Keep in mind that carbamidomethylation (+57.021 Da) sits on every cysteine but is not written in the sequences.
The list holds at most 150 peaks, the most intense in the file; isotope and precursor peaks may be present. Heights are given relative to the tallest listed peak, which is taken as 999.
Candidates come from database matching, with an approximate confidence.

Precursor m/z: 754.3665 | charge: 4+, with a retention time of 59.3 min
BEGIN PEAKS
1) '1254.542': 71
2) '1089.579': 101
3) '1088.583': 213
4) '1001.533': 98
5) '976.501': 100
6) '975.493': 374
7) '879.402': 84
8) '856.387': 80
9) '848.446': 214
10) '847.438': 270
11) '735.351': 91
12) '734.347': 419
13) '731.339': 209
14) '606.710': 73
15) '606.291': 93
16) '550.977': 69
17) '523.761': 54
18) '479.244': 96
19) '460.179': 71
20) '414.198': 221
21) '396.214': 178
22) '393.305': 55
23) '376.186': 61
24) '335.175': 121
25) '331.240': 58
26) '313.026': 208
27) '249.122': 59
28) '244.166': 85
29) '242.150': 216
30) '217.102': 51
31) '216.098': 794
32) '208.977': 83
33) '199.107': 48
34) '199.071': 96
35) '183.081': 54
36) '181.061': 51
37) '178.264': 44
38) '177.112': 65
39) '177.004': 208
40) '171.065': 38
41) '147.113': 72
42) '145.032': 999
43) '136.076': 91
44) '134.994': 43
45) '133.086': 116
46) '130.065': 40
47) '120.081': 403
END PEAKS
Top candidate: SQPTPGYFTDDQTLDFLLQIQDGVGMK (highly likely)
Chemical formula: C134H204N32O45S; Error: -0.3 ppm; Intensity explained: 60%; Bonds covered: 10 of 26; Protein's organism: Homo sapiens; Precursor neutral mass: 3013.437 Da
Assignments:
147.113,y1
335.175,y3
606.291,y6
734.347,y7
847.438,y8
975.493,y9
1088.583,y10
216.098,b2
414.198,b4
731.339,b7
479.244,y9-18(2+)
199.071,b2-17
199.107,internal PT
242.150,internal LQ
249.122,internal FT
376.186,internal LDF
120.081,imm. F
136.076,imm. Y
217.102,b2 iso1
735.351,y7 iso1
848.446,y8 iso1
976.501,y9 iso1
1089.579,y10 iso1

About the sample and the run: Derived from Homo sapiens. Proteins were cut into peptides with trypsin. MS2 fragmentation method: HCD.